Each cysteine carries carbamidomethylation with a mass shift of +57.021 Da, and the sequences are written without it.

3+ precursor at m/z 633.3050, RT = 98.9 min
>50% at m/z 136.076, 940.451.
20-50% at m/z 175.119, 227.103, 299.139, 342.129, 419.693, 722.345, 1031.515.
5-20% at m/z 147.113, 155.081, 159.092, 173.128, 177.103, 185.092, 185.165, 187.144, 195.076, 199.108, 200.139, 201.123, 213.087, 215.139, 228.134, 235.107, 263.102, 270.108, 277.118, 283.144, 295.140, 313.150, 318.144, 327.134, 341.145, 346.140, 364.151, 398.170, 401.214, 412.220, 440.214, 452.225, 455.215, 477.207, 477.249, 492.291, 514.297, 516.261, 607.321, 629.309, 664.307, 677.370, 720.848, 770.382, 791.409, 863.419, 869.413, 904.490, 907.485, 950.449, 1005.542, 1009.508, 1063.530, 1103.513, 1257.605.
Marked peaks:
mz,ion
159.092,imm. W
175.119,y1
185.092,a2
195.076,b2-H2O
213.087,b2
342.129,b3
401.214,y3
455.215,b4
516.261,y8^2
629.309,y10^2
722.345,y11^2
770.382,y12-NH3^2
1031.515,y8
1257.605,y10
Proposed peptides: {"DPELWPEPEEFKPER": "secure"}
Elemental formula: C87H124N20O28
Matched intensity: 21%
Source protein: unspecific monooxygenase (LOC127355583, A0A8C4GZF9)
Residues: 405-419
Order not shown by the fragments: D1-P2, P6-E7, P8-K12, P13-E14

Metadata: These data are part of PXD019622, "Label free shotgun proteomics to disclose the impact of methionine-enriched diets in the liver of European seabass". The sample is from Dicentrarchus labrax. For digestion, trypsin was used. Tandem mass spectra were obtained on Q Exactive.